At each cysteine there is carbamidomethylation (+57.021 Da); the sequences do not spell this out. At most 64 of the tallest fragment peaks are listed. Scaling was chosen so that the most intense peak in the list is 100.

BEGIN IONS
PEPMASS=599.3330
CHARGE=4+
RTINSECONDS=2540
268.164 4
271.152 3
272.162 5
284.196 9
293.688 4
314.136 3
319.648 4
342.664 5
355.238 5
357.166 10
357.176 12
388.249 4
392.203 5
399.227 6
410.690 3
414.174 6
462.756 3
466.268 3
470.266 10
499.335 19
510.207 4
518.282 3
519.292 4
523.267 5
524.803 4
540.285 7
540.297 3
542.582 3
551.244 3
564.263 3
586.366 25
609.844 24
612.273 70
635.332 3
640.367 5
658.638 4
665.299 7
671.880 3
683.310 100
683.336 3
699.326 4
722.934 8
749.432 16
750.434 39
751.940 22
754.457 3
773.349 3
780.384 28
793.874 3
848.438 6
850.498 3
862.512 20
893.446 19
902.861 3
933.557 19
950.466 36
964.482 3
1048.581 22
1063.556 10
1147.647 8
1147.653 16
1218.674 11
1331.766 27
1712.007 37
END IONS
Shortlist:
#1 NRPEDAPIGLIAVDALYSPVKR, 99%
Theoretical neutral mass: 2393.3067 Da; Mass error: -1.6 ppm; Share of listed intensity explained: 67%; Backbone bonds with an ion: 14 of 21; Protein's organism: Caulobacter vibrioides; Precursor neutral mass: 2393.303 Da; Residues whose order the peaks leave open: N1-R2, P3-D5, P7-I8, P19-R22
Fragment ions: y_4 (499.335); y_5 (586.366); y_5++ (293.688); y_6 (749.432); y_7 (862.512); y_8 (933.557); y_9 (1048.581); y_10 (1147.647); y_11 (1218.674); y_11++ (609.844); y_12 (1331.766); y_13++ (722.934); y_16 (1712.007); b_2 (271.152); b_5 (612.273); b_6 (683.310); b_8 (893.446); b_9 (950.466); b_10 (1063.556); b_6-H2O (665.299); b_10-H2O++ (523.267); PIG internal (268.164); IGL internal (284.196); AVDA internal (357.176)

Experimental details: The analysed material came from Caulobacter vibrioides NA1000. The study examines how Caulobacter vibrioides delivers copper to its aa3-type and cbb3-type cytochrome c oxidases, including the roles of the FixI ATPase, the PccA chaperone, CtaG and the outer membrane receptor TccA. Label-free proteomics compared whole-cell proteomes of wild type and Cu-trafficking or oxidase mutants, and of cells grown aerobically or microaerobically in PYE medium. Sample details: strain: NA1000; material: whole cells. Protein cleavage by trypsin. Spectra were acquired on timsTOF Pro.